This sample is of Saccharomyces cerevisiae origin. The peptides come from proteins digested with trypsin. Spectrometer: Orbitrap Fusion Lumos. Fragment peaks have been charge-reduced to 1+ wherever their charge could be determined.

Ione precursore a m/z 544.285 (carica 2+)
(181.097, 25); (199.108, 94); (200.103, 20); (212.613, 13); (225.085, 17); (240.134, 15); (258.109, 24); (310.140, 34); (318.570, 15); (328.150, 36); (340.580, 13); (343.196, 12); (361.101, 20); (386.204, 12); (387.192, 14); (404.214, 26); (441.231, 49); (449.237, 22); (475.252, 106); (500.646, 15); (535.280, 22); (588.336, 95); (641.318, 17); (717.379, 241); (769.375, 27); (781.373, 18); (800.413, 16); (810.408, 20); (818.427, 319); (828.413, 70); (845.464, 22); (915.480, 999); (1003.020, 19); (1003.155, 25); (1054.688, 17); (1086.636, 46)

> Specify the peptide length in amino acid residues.
10 amino acid residues.

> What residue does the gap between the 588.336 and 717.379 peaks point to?
With a residue mass of 129.043, glutamate (E) matches the gap of 129.043.

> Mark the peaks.
m/z 181.097: int TP-H2O
m/z 199.108: int TP
m/z 200.103: int AQ
m/z 258.109: int QE
m/z 310.140: int PTE-H2O
m/z 328.150: int PTE
m/z 386.204: y3-H2O+
m/z 387.192: y3-NH3+
m/z 404.214: y3+
m/z 449.237: y8-H2O++
m/z 475.252: y4+
m/z 535.280: parent-H2O++
m/z 588.336: y5+
m/z 717.379: y6+
m/z 800.413: y7-H2O+
m/z 818.427: y7+
m/z 915.480: y8+

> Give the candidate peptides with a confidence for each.
ATPTELAQEK (confidence 99%)

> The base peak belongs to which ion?
Assignment for m/z 915.480: y8+, i.e. the last 8 residues (PTELAQEK), charge 1+.

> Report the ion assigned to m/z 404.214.
The peak at m/z 404.214 comes from y3+, that is, the last 3 residues (QEK), charge 1+.

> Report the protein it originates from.
ADP-ribosylation factor guanine nucleotide-exchange factor SEC7 (SEC7, P11075), residues 1239 to 1248.

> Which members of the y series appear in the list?
y3, y4, y5, y6, y7 and y8.